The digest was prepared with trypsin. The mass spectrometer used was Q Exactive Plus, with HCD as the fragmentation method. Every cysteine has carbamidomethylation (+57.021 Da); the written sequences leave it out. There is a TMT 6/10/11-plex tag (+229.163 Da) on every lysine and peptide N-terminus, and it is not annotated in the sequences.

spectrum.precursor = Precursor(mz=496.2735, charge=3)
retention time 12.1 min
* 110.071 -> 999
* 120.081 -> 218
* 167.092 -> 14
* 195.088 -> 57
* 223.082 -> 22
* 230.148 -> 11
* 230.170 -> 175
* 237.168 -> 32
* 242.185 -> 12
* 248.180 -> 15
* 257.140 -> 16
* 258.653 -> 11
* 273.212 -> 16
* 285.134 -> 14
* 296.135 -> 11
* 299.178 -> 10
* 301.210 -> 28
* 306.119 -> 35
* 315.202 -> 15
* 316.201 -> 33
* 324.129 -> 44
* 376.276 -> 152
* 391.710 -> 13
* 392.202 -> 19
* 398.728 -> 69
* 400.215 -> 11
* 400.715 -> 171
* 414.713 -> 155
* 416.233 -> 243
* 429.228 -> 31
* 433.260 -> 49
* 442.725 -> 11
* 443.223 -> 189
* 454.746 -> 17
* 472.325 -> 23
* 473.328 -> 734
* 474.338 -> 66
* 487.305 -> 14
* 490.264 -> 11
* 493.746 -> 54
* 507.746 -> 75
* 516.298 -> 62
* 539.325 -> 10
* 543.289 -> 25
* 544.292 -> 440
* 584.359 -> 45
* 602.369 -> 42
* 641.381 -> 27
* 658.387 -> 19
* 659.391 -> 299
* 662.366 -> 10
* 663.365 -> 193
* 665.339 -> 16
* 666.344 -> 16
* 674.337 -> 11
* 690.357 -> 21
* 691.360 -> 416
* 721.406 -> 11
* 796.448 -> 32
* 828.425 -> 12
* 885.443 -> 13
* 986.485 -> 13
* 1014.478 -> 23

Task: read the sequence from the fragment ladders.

Precursor at m/z 496.2735 and 3+, hence neutral mass 1485.799 Da.

Start at 19.018 (water plus a proton) and follow the y series from the C-terminus:
y1 376.276: +357.258 = K(+229.16)
y2 473.328: +97.052 = P
y3 602.369: +129.041 = E
y4 659.391: +57.022 = G
y5 796.448: +137.057 = H
Last y ion to whole peptide (MH+): 690.36 = a gap of unknown composition

From the N-terminus, the b series, with one proton (1.007) as its origin:
b1 301.210: +300.203 = A with the terminal +229.16
b2 416.233: +115.023 = D
b3 544.292: +128.059 = Q
b4 691.360: +147.068 = F
b5 828.425: +137.065 = H
b6 885.443: +57.018 = G
b7 1014.478: +129.035 = E
The last b ion falls 454.32 short of MH+ minus water, which corresponds to a gap (could be K(+229.16) + P, in either order)

The spectrum is assigned to ADQFHGEPK, calculated mass 1485.798 Da.

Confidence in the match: high, 99%
Annotation:
ion	m/z
H immonium	110.071
F immonium	120.081
internal HG-28	167.092
internal HG	195.088
intact tag	230.170
y2^2	237.168
internal FH-28	257.140
a1	273.212
internal FH	285.134
b1	301.210
internal HGE-18	306.119
internal HGE	324.129
y1	376.276
y5^2	398.728
b5^2	414.713
b2	416.233
b6^2	443.223
y2	473.328
prec-18^3	490.264
b7^2	507.746
a3	516.298
b3	544.292
y3-18	584.359
y3	602.369
y4-18	641.381
y4	659.391
a4	663.365
b4-17	674.337
b4	691.360
y5	796.448
b5	828.425
b6	885.443
a7	986.485
b7	1014.478